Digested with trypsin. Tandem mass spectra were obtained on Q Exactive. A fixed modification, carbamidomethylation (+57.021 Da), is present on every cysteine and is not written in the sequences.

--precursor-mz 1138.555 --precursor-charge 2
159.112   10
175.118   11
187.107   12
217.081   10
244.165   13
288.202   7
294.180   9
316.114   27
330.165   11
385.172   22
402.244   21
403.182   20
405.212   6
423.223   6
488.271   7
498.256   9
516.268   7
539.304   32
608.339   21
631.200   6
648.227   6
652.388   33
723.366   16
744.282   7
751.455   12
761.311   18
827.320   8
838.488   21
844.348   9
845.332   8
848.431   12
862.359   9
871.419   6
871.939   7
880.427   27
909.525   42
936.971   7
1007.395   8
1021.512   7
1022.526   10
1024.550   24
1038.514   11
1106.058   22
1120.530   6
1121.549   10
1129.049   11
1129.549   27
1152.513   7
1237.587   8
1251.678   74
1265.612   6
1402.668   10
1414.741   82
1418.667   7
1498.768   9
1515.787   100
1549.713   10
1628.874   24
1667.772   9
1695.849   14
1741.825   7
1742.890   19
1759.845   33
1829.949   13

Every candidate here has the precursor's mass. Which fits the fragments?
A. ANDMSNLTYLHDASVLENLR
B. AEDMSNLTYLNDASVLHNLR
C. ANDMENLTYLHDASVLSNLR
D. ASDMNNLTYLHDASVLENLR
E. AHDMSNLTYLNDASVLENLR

B = AEDMSNLTYLNDASVLHNLR. Matching the b and y ions to the spectrum gives 3 for A, 19 for B, 3 for C, 3 for D and 3 for E.

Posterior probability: 99%
Fragment annotation: int. SV-CO at 159.112, y(1) at 175.118, int. SV at 187.107, y(2) at 288.202, b(3) at 316.114, y(3) at 402.244, y(4) at 539.304, b(6)-NH3 at 631.200, b(6) at 648.227, y(5) at 652.388, b(7)-NH3 at 744.282, y(6) at 751.455, b(7) at 761.311, y(7) at 838.488, b(8)-H2O at 844.348, b(8)-NH3 at 845.332, b(8) at 862.359, y(8) at 909.525, y(9) at 1024.550, y(18)²⁺ at 1038.514, prec-H2O²⁺ at 1129.549, y(11) at 1251.678, y(12) at 1414.741, y(13)-NH3 at 1498.768, y(13) at 1515.787, y(14) at 1628.874, y(16) at 1829.949